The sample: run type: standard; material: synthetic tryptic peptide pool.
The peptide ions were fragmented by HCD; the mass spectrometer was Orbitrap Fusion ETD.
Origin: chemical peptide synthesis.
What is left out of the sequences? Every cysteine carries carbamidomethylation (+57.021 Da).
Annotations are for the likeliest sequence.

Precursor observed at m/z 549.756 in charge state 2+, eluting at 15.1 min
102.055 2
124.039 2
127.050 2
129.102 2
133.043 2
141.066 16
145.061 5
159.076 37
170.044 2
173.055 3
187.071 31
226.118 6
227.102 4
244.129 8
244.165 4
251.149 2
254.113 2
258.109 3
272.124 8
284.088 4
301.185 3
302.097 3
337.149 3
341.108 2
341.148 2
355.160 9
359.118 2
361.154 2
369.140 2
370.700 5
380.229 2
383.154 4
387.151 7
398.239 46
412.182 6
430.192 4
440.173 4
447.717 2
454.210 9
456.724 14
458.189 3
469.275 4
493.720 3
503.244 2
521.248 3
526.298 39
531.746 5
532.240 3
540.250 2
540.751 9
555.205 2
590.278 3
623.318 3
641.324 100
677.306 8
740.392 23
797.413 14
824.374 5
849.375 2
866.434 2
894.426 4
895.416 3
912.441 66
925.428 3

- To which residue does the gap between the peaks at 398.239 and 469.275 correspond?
  Taking the difference yields 71.036, in agreement with alanine (A), residue mass 71.037.

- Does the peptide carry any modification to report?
  Yes: deamidation on N3.

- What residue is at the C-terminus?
  Lysine, symbol K.

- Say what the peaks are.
  102.06 -> imm(E), 129.10 -> y1-H2O, 145.06 -> internal N[Deamidated]G-CO, 159.08 -> a2, 173.06 -> internal N[Deamidated]G, 187.07 -> b2, 226.12 -> internal GAP, 244.17 -> y2, 272.12 -> internal N[Deamidated]GV, 284.09 -> b3-H2O, 301.19 -> y3, 302.10 -> b3, 341.11 -> b4-H2O, 341.15 -> internal DGAP, 359.12 -> b4, 370.70 -> y8 2+, 380.23 -> y4-H2O, 387.15 -> internal N[Deamidated]GVD, 398.24 -> y4, 430.19 -> a5, 440.17 -> b5-H2O, 447.72 -> y10-H2O 2+, 456.72 -> y10 2+, 458.19 -> b5, 469.28 -> y5, 521.25 -> y11 2+, 526.30 -> y6, 540.75 -> parent-H2O 2+, 555.21 -> b6-H2O, 623.32 -> y7-H2O, 641.32 -> y7, 740.39 -> y8, 797.41 -> y9, 894.43 -> y10-H2O, 895.42 -> y10-NH3, 912.44 -> y10

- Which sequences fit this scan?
  GEN[Deamidated]GVDGAPGPK, probability 0.99